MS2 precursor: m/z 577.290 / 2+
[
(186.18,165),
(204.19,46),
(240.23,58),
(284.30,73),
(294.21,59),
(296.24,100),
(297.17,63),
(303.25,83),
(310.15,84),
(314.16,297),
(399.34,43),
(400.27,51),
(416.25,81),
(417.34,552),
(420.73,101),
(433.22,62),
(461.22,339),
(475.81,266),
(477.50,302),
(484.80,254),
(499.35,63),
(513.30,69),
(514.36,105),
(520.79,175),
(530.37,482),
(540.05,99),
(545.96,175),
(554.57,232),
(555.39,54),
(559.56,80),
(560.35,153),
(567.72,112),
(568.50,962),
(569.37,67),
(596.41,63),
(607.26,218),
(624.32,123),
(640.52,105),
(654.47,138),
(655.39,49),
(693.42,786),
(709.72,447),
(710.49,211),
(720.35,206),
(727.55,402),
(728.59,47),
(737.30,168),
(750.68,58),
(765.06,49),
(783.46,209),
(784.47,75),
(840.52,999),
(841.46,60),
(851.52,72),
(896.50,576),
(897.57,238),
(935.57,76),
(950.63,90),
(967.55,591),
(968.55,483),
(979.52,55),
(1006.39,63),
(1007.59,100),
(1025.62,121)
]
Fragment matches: b2 (186.18), b3-18 (296.24), y2 (303.25), b3 (314.16), y3-18 (399.34), y3-17 (400.27), y3 (417.34), y6^2+ (420.73), a4 (433.22), b4 (461.22), y7^2+ (484.80), y4 (530.37), parent-18^2+ (568.50), a5 (596.41), b5-17 (607.26), b5 (624.32), y5 (693.42), b6-17 (720.35), b6 (737.30), y6 (840.52), y6 M+1 (841.46), b7 (851.52), y7 (968.55), b8 (979.52), y8-18 (1007.59), y8 (1025.62)
ID: [Carbamidomethyl]-AGQFYINQR [80%]
Precursor neutral mass: 1152.565 Da

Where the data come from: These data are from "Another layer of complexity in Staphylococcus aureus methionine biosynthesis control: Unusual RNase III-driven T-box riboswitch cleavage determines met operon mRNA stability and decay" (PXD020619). The biological source of the sample is Staphylococcus aureus subsp. aureus str. Newman. Experimental condition: strain: Newman; material: cells; medium: chemically defined medium without methionine; treatment: methionine addition after methionine deprivation; dose: 10 mM methionine; time: 240 min after methionine addition; method: Orbitrap Elite, label-free. Digested with trypsin. Fragmentation type: CID. Fragment masses are of low resolution, good to about 0.5 m/z.